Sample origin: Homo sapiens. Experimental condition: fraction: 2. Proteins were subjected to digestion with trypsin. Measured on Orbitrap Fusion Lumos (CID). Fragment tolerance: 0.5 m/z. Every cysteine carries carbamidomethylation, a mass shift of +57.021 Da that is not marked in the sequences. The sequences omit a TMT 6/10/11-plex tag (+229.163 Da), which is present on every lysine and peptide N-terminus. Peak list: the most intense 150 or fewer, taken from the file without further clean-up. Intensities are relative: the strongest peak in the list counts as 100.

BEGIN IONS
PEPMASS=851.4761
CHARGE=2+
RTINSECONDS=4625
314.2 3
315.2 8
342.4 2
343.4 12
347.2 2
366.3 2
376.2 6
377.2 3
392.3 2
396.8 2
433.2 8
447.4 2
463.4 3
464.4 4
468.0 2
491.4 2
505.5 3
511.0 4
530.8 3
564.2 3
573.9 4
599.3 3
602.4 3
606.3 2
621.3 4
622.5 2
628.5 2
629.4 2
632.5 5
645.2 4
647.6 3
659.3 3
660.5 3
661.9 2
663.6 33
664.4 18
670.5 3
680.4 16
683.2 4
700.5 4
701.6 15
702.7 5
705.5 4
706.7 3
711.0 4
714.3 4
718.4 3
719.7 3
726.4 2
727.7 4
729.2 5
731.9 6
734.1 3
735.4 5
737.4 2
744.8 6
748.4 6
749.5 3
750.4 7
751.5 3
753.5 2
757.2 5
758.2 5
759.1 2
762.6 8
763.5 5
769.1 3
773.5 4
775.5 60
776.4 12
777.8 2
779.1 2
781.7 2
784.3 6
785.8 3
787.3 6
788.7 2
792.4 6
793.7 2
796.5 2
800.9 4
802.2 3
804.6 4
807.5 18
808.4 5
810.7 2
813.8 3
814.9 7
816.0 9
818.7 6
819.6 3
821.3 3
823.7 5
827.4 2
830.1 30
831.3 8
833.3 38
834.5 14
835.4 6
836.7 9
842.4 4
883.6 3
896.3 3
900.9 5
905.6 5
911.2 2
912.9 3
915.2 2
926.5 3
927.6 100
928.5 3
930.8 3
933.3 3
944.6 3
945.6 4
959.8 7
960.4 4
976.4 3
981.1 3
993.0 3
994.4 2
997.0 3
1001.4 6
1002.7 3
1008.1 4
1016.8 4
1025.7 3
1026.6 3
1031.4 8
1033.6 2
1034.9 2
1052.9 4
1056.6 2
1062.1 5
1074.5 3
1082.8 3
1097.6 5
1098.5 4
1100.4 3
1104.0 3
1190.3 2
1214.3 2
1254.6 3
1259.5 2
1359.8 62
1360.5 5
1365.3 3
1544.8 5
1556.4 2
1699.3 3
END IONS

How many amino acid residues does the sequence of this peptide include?
11 amino acid residues.

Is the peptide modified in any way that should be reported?
No, none.

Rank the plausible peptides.
- IPGYDPEPVEK: 0.99

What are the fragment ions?
343.4,b1
505.5,y2
632.5,a4
680.4,y10²⁺
701.6,y4
702.7,y4 isotope
775.5,b5
776.4,b5 isotope
927.6,y6
928.5,y6 isotope
1359.8,y10

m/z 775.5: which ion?
That's b5 at m/z 775.5, in other words the first 5 residues (IPGYD), charge 1+.

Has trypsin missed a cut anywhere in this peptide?
Zero.

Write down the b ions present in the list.
b1 and b5.